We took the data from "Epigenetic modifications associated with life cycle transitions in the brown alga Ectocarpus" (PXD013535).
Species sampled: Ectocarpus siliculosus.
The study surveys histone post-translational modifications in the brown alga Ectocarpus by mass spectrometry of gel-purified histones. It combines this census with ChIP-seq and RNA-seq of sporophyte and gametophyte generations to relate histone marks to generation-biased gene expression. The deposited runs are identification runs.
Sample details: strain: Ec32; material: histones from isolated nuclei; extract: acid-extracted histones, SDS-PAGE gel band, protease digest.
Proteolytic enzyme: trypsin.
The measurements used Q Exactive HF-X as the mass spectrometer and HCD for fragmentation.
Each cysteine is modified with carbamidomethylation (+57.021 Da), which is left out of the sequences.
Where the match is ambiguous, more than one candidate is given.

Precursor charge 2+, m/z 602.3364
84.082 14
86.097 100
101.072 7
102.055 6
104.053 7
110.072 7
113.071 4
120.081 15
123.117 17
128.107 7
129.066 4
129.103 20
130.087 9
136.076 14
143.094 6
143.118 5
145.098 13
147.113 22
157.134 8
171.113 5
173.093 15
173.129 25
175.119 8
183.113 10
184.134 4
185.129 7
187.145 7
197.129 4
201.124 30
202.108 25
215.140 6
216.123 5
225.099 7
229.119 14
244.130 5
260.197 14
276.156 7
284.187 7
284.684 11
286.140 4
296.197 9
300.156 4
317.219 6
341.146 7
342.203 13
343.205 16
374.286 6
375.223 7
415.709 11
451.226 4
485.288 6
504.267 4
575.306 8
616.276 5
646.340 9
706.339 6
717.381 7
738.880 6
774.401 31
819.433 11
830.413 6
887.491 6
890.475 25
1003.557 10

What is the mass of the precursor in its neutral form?
Result 1202.658 Da; calc: (m/z − 1.00728) × 2.

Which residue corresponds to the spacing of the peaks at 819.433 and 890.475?
The distance between the peaks is 71.042, which fits the residue mass of alanine (A), 71.037.

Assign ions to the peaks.
147.11: y1 +K; 260.20: y2 +L; 317.22: y3 +G; 706.34: y6 +EEM; 819.43: y7 +L; 890.48: y8 +A; 1003.56: y9 +I; 201.12: b2 +VT; 129.10: y1-H2O; 130.09: y1-NH3; 183.11: b2-H2O; 296.20: b3-H2O; 173.13: a2; 84.08: imm. K-NH3; 86.10: imm. L/I; 102.06: imm. E; 104.05: imm. M

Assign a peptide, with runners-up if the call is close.
VTIALEEMGLK (prob. 0.99)
Looks chimeric with: TAAAM(ox)ATLTALGAAAEVEK (3+, m/z 602.65): 173.09: b2; 244.13: b3; 276.16: y2; 375.22: y3; 504.27: y4; 575.31: y5; 646.34: y6; 717.38: y7; 774.40: y8; 887.49: y9